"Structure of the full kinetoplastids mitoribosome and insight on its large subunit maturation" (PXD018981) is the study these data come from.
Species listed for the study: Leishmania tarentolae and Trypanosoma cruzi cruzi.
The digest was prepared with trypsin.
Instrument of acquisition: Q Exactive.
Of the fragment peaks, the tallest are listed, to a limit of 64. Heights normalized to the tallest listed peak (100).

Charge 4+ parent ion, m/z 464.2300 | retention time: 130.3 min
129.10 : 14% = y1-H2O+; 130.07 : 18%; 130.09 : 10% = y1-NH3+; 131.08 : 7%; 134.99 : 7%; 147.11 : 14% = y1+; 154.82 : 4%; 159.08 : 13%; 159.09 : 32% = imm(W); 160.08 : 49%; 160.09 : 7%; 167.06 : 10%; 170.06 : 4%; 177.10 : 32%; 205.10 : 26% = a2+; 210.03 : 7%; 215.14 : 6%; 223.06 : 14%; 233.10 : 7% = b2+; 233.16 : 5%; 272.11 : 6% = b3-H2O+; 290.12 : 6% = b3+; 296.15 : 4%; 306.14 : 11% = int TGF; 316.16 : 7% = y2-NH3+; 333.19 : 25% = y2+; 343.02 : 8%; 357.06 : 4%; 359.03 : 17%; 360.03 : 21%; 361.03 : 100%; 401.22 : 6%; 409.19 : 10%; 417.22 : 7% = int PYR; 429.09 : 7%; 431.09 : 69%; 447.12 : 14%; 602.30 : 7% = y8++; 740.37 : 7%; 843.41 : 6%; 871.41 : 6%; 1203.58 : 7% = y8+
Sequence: MTGFLTPYRHWMWK
Confidence: 90%
Share of listed intensity explained: 28%; Bond coverage: 5 of 13; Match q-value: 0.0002